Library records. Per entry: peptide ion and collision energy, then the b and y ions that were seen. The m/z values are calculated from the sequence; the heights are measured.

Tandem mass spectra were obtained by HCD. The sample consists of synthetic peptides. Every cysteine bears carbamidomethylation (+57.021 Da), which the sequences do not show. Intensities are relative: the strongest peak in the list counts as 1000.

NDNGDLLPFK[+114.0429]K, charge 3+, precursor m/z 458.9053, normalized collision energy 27
[
147.113 : 60 [y1+]
230.077 : 90 [b2+]
317.190 : 400 [y4++]
344.120 : 20 [b3+]
373.732 : 30 [y5++]
389.251 : 150 [y2+]
401.142 : 10 [b4+]
516.168 : 170 [b5+]
516.298 : 20 [y8++]
536.319 : 110 [y3+]
629.253 : 150 [b6+]
630.833 : 40 [y10++]
633.372 : 1000 [y4+]
746.456 : 60 [y5+]
859.540 : 20 [y6+]
1031.588 : 10 [y8+]
]

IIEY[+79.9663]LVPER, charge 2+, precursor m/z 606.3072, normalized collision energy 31
[
175.119 : 120 [y1+]
227.175 : 190 [b2+]
304.162 : 20 [y2+]
356.218 : 60 [b3+]
401.214 : 1000 [y3+]
493.223 : 50 [y7++]
500.283 : 210 [y4+]
549.765 : 100 [y8++]
599.248 : 190 [b4+]
613.367 : 180 [y5+]
712.332 : 40 [b5+]
856.396 : 300 [y6+]
985.439 : 570 [y7+]
1098.523 : 100 [y8+]
]

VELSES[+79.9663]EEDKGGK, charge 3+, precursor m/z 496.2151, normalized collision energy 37
[
147.113 : 420 [y1+]
204.134 : 260 [y2+]
229.118 : 1000 [b2+]
261.156 : 680 [y3+]
389.251 : 520 [y4+]
504.278 : 350 [y5+]
633.320 : 400 [y6+]
762.363 : 250 [y7+]
]

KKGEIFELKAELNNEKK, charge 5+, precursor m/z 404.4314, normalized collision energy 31
[
129.102 : 1000 [b2++]
138.108 : 20 [y2++]
147.113 : 170 [y1+]
186.120 : 10 [b5+++]
257.197 : 70 [b2+]
259.650 : 20 [y4++]
275.208 : 200 [y2+]
278.676 : 20 [b5++]
316.672 : 30 [y5++]
352.211 : 20 [b6++]
358.536 : 20 [y9+++]
373.214 : 80 [y6++]
396.231 : 50 [y10+++]
404.250 : 170 [y3+]
416.732 : 30 [b7++]
437.735 : 40 [y7++]
439.245 : 20 [y11+++]
443.261 : 110 [b4+]
473.254 : 170 [y8++]
488.268 : 80 [y12+++]
518.293 : 140 [y4+]
537.301 : 160 [y9++]
556.345 : 80 [b5+]
572.840 : 10 [b10++]
593.843 : 110 [y10++]
632.336 : 160 [y5+]
637.361 : 40 [b11++]
658.364 : 60 [y11++]
703.414 : 30 [b6+]
731.899 : 20 [y12++]
745.420 : 110 [y6+]
832.456 : 50 [b7+]
874.463 : 40 [y7+]
945.500 : 110 [y8+]
]

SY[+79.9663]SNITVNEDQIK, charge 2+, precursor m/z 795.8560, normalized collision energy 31
[
147.113 : 50 [y1+]
260.197 : 50 [y2+]
331.069 : 600 [b2+]
388.255 : 70 [y3+]
418.101 : 180 [b3+]
503.282 : 110 [y4+]
532.144 : 290 [b4+]
632.325 : 90 [y5+]
645.228 : 220 [b5+]
746.368 : 470 [y6+]
845.436 : 300 [y7+]
946.484 : 1000 [y8+]
1059.568 : 150 [y9+]
1173.611 : 90 [y10+]
1260.643 : 190 [y11+]
]

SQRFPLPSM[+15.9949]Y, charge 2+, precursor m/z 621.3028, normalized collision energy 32
[
182.081 : 70 [y1+]
216.098 : 20 [b2+]
308.664 : 50 [b5++]
329.117 : 180 [y2+]
365.206 : 60 [b6++]
372.199 : 110 [b3+]
413.732 : 60 [b7++]
416.149 : 70 [y3+]
457.248 : 30 [b8++]
513.201 : 360 [y4+]
519.267 : 100 [b4+]
530.766 : 10 [b9++]
616.320 : 50 [b5+]
626.285 : 20 [y5+]
723.338 : 20 [y6+]
729.404 : 1000 [b6+]
826.457 : 20 [b7+]
913.489 : 140 [b8+]
1026.508 : 20 [y8+]
1060.524 : 30 [b9+]
]

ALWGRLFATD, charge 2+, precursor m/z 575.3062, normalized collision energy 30
[
134.045 : 110 [y1+]
185.128 : 230 [b2+]
235.092 : 540 [y2+]
306.130 : 50 [y3+]
458.264 : 30 [b8++]
483.246 : 110 [y8++]
508.787 : 30 [b9++]
584.330 : 90 [b5+]
697.414 : 80 [b6+]
722.383 : 50 [y6+]
779.405 : 480 [y7+]
844.483 : 240 [b7+]
915.520 : 460 [b8+]
965.484 : 1000 [y8+]
1016.568 : 40 [b9+]
]

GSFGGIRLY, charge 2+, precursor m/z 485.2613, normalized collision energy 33
[
145.061 : 30 [b2+]
182.081 : 30 [y1+]
295.165 : 20 [y2+]
349.151 : 10 [b4+]
413.235 : 40 [y7++]
451.266 : 80 [y3+]
564.350 : 50 [y4+]
621.372 : 300 [y5+]
675.357 : 30 [b7+]
678.393 : 1000 [y6+]
825.462 : 150 [y7+]
]